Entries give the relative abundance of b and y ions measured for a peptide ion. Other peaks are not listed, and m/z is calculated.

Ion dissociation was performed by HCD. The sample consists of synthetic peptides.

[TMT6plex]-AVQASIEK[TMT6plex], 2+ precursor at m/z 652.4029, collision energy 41
301.2073	999	b1
376.2757	679	y1
400.2757	659	b2
505.3183	400	y2
528.3343	719	b3
599.3714	370	b4
618.4024	170	y3
686.4034	519	b5
705.4344	430	y4
776.4716	430	y5
799.4875	200	b6
904.5301	280	y6
928.5301	220	b7
1003.5985	240	y7

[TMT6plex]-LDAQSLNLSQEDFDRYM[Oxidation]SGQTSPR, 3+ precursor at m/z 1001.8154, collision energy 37
175.1190	160	y1
272.1717	270	y2
343.2543	360	b1
359.2037	220	y3
458.2812	999	b2
460.2514	90	y4
529.3184	230	b3
588.3100	40	y5
599.7853	200	y10^2
645.3315	230	y6
657.3769	400	b4
730.8330	170	y12^2
732.3635	190	y7
744.4089	350	b5
788.3464	60	y13^2
857.4930	230	b6
879.3989	30	y8
971.5359	350	b7
1042.4623	90	y9
1084.6200	130	b8
1171.6520	60	b9
1273.5824	50	y22^2
1428.7532	30	b11
1543.7802	70	b12
1805.8755	30	b14

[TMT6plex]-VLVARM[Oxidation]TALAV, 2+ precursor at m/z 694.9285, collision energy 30
329.2386	599	b1
442.3227	200	b2
544.3284	200	b8^2
600.8704	799	b9^2
636.3890	999	b10^2

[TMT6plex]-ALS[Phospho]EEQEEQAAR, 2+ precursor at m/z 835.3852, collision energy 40
175.1190	909	y1
246.1561	110	y2
301.2073	999	b1
317.1932	190	y3
414.2914	360	b2
445.2518	509	y4
574.2944	320	y5
703.3369	100	y6
831.3955	250	y7
960.4381	190	y8
1089.4807	110	y9

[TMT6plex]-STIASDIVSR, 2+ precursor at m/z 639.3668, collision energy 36
175.1190	250	y1
262.1510	40	y2
317.2022	100	b1
361.2194	40	y3
418.2499	120	b2
474.3035	569	y4
531.3340	170	b3
589.3304	40	y5
602.3711	130	b4
676.3624	50	y6
689.4031	70	b5
747.3995	130	y7
804.4301	999	b6
860.4836	90	y8
917.5141	290	b7
961.5313	140	y9
1016.5825	80	b8
1103.6146	90	b9

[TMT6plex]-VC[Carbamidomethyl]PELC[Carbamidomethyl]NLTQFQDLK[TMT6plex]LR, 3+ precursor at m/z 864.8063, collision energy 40
175.1190	529	y1
288.2030	120	y2
329.2386	559	b1
379.7761	350	y4^2
437.2896	40	y5^2
489.2693	889	b2
574.8531	40	y7^2
638.8824	60	y8^2
645.4609	90	y3
689.4062	80	y9^2
715.3646	999	b4
745.9482	50	y10^2
758.5450	529	y4
802.9697	50	y11^2
828.4487	579	b5
873.5719	160	y5
882.9850	40	y12^2
939.5271	50	y13^2
988.4794	220	b6
1001.6305	200	y6
1052.5747	70	y15^2
1102.5222	330	b7
1148.6989	280	y7
1209.6499	50	b16^2
1215.6063	70	b8
1276.7574	170	y8
1316.6541	60	b9
1377.8052	290	y9
1490.8893	90	y10
1604.9321	60	y11
1764.9628	40	y12

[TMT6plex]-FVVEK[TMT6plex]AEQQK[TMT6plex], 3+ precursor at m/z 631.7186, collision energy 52
376.2757	230	y1
377.2386	999	b1
476.3070	500	b2
504.3343	90	y2
531.3416	20	b5^2
575.3754	200	b3
632.3929	50	y3
704.4180	150	b4
761.4355	20	y4
832.4726	40	y5

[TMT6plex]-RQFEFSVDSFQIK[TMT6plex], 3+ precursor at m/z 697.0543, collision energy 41
193.6393	30	b1^2
257.6686	40	b2^2
331.2028	30	b3^2
376.2757	999	y1
386.2713	90	b1
395.7241	450	b4^2
469.2583	180	b5^2
489.3598	709	y2
512.7743	400	b6^2
514.3299	20	b2
533.3107	20	y7^2
562.3085	100	b7^2
617.4184	320	y3
619.8220	999	b8^2
661.3983	40	b3
663.3380	200	b9^2
736.8722	40	b10^2
764.4868	130	y4
790.4409	160	b4
800.9015	40	b11^2
851.5188	170	y5
937.5093	80	b5
966.5458	140	y6
1024.5414	130	b6
1065.6141	20	y7
1123.6097	30	b7
1152.6462	20	y8
1238.6367	240	b8
1325.6687	50	b9
1472.7372	20	b10
1600.7958	10	b11

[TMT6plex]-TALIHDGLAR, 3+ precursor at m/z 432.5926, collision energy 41
175.1190	290	y1
246.1561	30	y2
331.2179	270	b1
334.6774	90	y6^2
359.2401	30	y3
383.2447	10	b5^2
402.2550	999	b2
416.2616	519	y4
440.7581	30	b6^2
469.2689	10	b7^2
515.3391	729	b3
531.2885	310	y5
628.4232	130	b4
668.3475	110	y6
781.4315	20	y7

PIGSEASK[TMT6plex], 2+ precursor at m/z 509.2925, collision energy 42
211.1441	320	b2
268.1656	180	b3
355.1976	40	b4
376.2757	440	y1
463.3078	739	y2
534.3448	789	y3
663.3875	250	y4
750.4195	200	y5
807.4410	999	y6
920.5250	140	y7